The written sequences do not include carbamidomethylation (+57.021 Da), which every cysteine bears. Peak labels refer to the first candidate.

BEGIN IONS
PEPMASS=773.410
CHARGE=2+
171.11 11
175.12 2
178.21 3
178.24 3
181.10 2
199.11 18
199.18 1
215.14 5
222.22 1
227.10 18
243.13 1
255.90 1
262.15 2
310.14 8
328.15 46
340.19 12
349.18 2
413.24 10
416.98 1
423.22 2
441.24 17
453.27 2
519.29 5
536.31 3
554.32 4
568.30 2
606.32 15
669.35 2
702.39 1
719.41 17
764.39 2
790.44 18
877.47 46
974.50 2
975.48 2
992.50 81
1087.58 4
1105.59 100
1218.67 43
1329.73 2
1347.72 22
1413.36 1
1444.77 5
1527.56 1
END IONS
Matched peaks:
175.12	y1
262.15	y2
349.18	y3
519.29	y5
606.32	y6
719.41	y7
790.44	y8
877.47	y9
992.50	y10
1105.59	y11
1218.67	y12
1347.72	y13
1444.77	y14
199.11	b2
328.15	b3
441.24	b4
554.32	b5
669.35	b6
974.50	y10-H2O
975.48	y10-NH3
1087.58	y11-H2O
181.10	b2-H2O
310.14	b3-H2O
423.22	b4-H2O
536.31	b5-H2O
171.11	a2
413.24	a4
215.14	int EI-CO
227.10	int PE
243.13	int EI
340.19	int PEI
568.30	int PEILD
Candidate peptides: {"TPEILDSALSGLSSR": "99%"}
Calculated monoisotopic mass: 1544.8046 Da; Intensity explained: 96%; Precursor neutral mass: 1544.805 Da; Residues whose order the peaks leave open: G11-L12

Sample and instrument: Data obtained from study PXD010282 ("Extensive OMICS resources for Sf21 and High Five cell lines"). The study covers Spodoptera frugiperda and Trichoplusia ni. Cleaved with trypsin. Fragment peaks have been charge-reduced to 1+ wherever their charge could be determined.